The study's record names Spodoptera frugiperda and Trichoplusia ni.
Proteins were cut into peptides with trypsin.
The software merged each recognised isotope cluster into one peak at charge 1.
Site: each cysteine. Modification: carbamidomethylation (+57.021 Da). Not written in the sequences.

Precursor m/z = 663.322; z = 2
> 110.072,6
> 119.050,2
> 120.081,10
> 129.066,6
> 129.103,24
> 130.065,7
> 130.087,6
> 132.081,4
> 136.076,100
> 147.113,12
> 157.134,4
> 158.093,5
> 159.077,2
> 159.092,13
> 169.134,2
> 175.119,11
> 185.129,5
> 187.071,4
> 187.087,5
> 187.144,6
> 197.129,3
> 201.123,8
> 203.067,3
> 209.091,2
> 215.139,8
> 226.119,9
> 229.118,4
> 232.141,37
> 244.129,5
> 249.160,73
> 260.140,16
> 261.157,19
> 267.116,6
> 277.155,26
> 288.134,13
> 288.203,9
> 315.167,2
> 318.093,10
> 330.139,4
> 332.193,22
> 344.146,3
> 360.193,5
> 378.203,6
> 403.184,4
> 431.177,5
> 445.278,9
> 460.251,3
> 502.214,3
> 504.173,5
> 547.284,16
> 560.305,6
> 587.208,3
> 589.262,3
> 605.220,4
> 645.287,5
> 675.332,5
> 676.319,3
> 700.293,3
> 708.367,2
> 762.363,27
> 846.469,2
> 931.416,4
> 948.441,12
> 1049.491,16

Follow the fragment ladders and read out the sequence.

Converting the precursor at m/z 663.322 (2+) to neutral mass gives 1324.629 Da.

The y series is read from the C-terminus and starts from water plus a proton (19.018):
y1 147.113: +128.095 = K
y2 261.157: +114.044 = N
y3 332.193: +71.036 = A
y4 445.278: +113.085 = L/I
y5 560.305: +115.027 = D
y6 675.332: +115.027 = D
y7 762.363: +87.031 = S
y8 948.441: +186.078 = W
y9 1049.491: +101.050 = T
What is left from the last y ion to MH+: 276.15 = possibly L/I + Y (order not shown)

The b-ion series, read from the N-terminus, with a start of 1.007 (one proton):
b2 277.155: +276.148 = possibly L/I + Y (order not shown)
b3 378.203: +101.048 = T

Partial sequence: <gap 276.148>TWSDDLANK. Leu and Ile weigh the same, so both are written L.

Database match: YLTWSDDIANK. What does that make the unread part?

YL accounts for the 276.148 gap (calc. 276.147).
Total: 1324.630 Da calculated, 1324.629 Da from the precursor.

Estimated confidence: 0.99
Assignments: 136.076 Imm-Y | 249.160 a2 | 762.363 y7 | 277.155 b2 | 129.103 y1-H2O | 332.193 y3 | 261.157 y2 | 260.140 internal TW-CO | 1049.491 y9 | 159.092 Imm-W | 288.134 internal TW | 948.441 y8 | 147.113 y1 | 318.093 internal SDD | 445.278 y4 | 201.123 internal DI-CO | 215.139 internal LT | 560.305 y5 | 187.144 internal LT-CO | 378.203 b3 | 130.087 y1-NH3 | 504.173 internal WSDD | 185.129 internal IA | 244.129 y2-NH3 | 431.177 internal SDDI | 360.193 b3-H2O | 675.332 y6 | 157.134 internal IA-CO | 931.416 y8-NH3 | 229.118 internal DI | 197.129 internal LT-H2O | 344.146 internal DDI | 203.067 internal SD | 315.167 y3-NH3